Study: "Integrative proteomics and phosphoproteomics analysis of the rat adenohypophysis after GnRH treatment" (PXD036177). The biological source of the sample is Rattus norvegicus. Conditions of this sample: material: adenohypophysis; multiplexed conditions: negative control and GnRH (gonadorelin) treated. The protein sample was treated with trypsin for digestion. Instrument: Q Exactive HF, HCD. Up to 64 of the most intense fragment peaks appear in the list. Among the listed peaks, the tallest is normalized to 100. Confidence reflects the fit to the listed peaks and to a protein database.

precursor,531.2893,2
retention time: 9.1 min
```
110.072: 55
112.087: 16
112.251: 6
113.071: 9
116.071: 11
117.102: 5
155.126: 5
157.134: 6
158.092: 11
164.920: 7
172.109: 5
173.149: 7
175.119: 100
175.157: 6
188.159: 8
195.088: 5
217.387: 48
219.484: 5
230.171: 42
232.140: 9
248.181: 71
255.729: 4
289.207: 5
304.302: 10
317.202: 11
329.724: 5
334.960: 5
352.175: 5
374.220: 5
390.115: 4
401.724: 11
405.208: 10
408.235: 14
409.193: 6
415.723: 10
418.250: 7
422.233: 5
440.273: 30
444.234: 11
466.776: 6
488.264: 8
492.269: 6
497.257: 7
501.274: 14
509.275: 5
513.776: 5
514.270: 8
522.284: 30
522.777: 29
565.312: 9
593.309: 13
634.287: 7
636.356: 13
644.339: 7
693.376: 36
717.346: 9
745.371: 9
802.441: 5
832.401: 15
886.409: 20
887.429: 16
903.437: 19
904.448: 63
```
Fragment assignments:
* 175.119 = y1+ +R
* 232.140 = y2+ +G
* 497.257 = y5+ +AGH
* 745.371 = y7+ +TF
* 317.202 = b1+ +[TMT6plex]-S
* 418.250 = b2+ +T
* 565.312 = b3+ +F
* 636.356 = b4+ +A
* 693.376 = b5+ +G
* 415.723 = b6++ +H
* 444.234 = b7++ +G
* 158.092 = y1-NH3+
* 352.175 = y3-NH3+
* 409.193 = y4-NH3+
* 289.207 = a1+
* 522.284 = parent-H2O++
* 522.777 = parent-NH3++
* 110.072 = Imm-H
* 112.087 = Imm-R-NH3
* 230.171 = cleaved tag
Possible identities:
- [TMT6plex]-STFAGHGR (99%)
PTMs: a TMT 6/10/11-plex tag on the N-terminus
Precursor mass error: +2.2 ppm
Bond coverage: 7 of 7
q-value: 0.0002
Source protein: Lysosomal alpha-glucosidase (Gaa, Q6P7A9)
Position in protein: 601-608
Organism: Rattus norvegicus